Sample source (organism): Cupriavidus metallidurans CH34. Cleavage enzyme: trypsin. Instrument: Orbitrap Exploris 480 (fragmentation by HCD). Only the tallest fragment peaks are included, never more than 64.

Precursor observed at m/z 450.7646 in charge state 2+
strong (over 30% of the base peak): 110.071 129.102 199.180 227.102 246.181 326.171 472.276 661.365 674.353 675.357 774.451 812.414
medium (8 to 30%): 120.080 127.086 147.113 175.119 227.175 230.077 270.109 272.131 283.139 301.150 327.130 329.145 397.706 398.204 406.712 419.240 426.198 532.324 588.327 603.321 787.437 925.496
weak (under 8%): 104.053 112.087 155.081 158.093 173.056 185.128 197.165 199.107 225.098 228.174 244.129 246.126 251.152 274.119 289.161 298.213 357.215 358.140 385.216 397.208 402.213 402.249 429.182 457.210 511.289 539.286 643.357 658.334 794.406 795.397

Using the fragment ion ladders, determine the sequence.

Precursor neutral mass is 899.515 Da (m/z 450.7646, charge state 2+).

y series, C-terminal residue first, counted from water plus a proton (19.018):
y1 147.113: +128.095 = K
y2 246.181: +99.068 = V
y4 472.276: +226.095 = possibly E + P
y5 603.321: +131.045 = M
y6 674.353: +71.032 = A
y7 787.437: +113.084 = L/I
What is left from the last y ion to MH+: 113.08 = L/I

b-ion ladder, read starting at the N-terminus, from a single proton (1.007):
b2 227.175: +226.168 = maybe L/I + L/I
b3 298.213: +71.038 = A

Reading, N- to C-terminus: LLAM[gap 226.095]VK (unresolved stretches are given as masses). Leu and Ile weigh the same, so both are written L.

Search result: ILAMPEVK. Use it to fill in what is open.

226.095: PE, 226.095 by calculation
Total: 899.515 Da calculated, 899.515 Da from the precursor.

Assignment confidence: confident
Peak labels: 472.276 [y(4)], 199.180 [a(2)], 674.353 [y(6)], 129.102 [y(1)-H2O], 246.181 [y(2)], 326.171 [PEV internal], 227.175 [b(2)], 787.437 [y(7)], 603.321 [y(5)], 147.113 [y(1)], 358.140 [MPE internal], 298.213 [b(3)], 429.182 [AMPE internal], 104.053 [M immonium], 385.216 [y(7)-H2O^2], 457.210 [MPEV internal], 357.215 [y(3)-H2O]